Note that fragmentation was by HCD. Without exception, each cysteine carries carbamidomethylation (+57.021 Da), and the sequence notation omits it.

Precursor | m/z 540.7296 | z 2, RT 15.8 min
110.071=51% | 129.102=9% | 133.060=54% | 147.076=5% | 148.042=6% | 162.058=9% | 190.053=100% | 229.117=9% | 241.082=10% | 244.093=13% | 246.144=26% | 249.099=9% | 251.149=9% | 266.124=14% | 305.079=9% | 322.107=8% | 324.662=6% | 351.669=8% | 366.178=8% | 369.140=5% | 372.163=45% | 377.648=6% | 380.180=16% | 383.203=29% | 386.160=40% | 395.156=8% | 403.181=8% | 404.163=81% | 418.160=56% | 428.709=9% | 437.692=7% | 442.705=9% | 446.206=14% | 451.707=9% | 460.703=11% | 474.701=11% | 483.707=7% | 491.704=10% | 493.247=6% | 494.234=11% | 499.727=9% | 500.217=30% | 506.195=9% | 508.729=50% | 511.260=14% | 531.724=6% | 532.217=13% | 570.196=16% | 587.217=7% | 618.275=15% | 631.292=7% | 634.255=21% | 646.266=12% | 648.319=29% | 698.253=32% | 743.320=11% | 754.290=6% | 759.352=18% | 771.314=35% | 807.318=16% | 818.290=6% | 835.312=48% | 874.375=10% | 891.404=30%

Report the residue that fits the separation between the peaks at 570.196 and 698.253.
The gap amounts to 128.057; the matching residue is glutamine (Q) at residue mass 128.059.

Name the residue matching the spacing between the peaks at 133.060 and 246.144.
Here the gap is 113.084, a match for leucine or isoleucine (L/I) with its residue mass of 113.084.

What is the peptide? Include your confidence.
[Acetyl]-M[Oxidation]DQHQHLN
Confidence: 0.99

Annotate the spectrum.
110.07 imm. H, 133.06 y1, 162.06 a1, 190.05 b1, 229.12 y2-NH3, 241.08 b2-CH4SO, 244.09 int(DQ), 246.14 y2, 251.15 int(HL), 266.12 int(QH), 305.08 b2, 324.66 y5 2+, 366.18 y3-NH3, 369.14 b3-CH4SO, 380.18 y6-NH3 2+, 383.20 y3, 403.18 int(HQH), 418.16 b6 2+, 437.69 y7-NH3 2+, 446.21 y7 2+, 474.70 b7 2+, 493.25 y4-H2O, 494.23 y4-NH3, 506.20 b4-CH4SO, 508.73 p-CH4SO 2+, 511.26 y4, 531.72 p-H2O 2+, 532.22 p-NH3 2+, 570.20 b4, 631.29 y5-NH3, 634.26 b5-CH4SO, 648.32 y5, 698.25 b5, 759.35 y6-NH3, 771.31 b6-CH4SO, 807.32 a6, 818.29 b6-NH3, 835.31 b6, 874.38 y7-NH3, 891.40 y7

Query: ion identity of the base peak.
For m/z 190.053, the assignment is b1: the first residue (M), charge 1+.

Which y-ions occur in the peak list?
y1, y2, y3, y4, y5 and y7.

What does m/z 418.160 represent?
For m/z 418.160, the assignment is b6 2+: the first 6 residues (MDQHQH), charge 2+.

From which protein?
Solute carrier organic anion transporter family member 1B3 (SLCO1B3, Q9NPD5), residues 1 to 8 (other genes whose proteins hold it: 1).